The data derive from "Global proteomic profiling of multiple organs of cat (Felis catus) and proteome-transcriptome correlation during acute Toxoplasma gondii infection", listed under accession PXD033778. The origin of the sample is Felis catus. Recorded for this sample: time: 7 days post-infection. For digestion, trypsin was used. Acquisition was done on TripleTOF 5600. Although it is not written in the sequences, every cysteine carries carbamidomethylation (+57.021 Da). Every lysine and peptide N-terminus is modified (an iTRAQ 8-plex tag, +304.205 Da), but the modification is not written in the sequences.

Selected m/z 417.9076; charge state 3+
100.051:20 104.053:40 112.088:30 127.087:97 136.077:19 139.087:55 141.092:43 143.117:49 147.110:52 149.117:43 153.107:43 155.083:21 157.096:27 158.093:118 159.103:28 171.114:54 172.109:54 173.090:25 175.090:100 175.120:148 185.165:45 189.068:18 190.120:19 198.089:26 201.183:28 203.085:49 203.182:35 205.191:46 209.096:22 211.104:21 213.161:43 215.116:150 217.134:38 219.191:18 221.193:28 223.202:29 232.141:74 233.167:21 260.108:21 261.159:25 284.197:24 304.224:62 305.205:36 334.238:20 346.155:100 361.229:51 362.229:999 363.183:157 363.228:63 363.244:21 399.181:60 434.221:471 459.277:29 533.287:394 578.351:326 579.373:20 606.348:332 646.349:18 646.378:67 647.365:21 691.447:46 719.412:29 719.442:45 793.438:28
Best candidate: GPFLVAMGR
Match probability: 99%
Mods: only the fixed ones
Formula: C50[13C]7H94N15[15N]O13S
Share of listed intensity explained: 70%
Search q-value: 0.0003
Species: Felis catus
Measured neutral mass: 1250.701 Da
Residues the ladder does not order: none
Peak identities: 362.229 -> b1; 434.221 -> y4; 533.287 -> y5; 606.348 -> b3; 363.183 -> y3; 215.116 -> y2-NH3; 175.120 -> y1; 158.093 -> y1-NH3; 346.155 -> y3-NH3; 175.090 -> int. AM-CO; 232.141 -> y2; 646.378 -> y6; 171.114 -> int. VA; 203.085 -> int. AM; 143.117 -> int. VA-CO; 691.447 -> a4; 719.442 -> b4; 185.165 -> int. LV-CO; 213.161 -> int. LV; 104.053 -> imm M; 112.088 -> imm R-NH3; 793.438 -> y7; 261.159 -> int. FL; 284.197 -> int. LVA; 209.096 -> y4-NH3 2+; 233.167 -> int. FL-CO; 260.108 -> int. AMG; 334.238 -> a1; 189.068 -> int. MG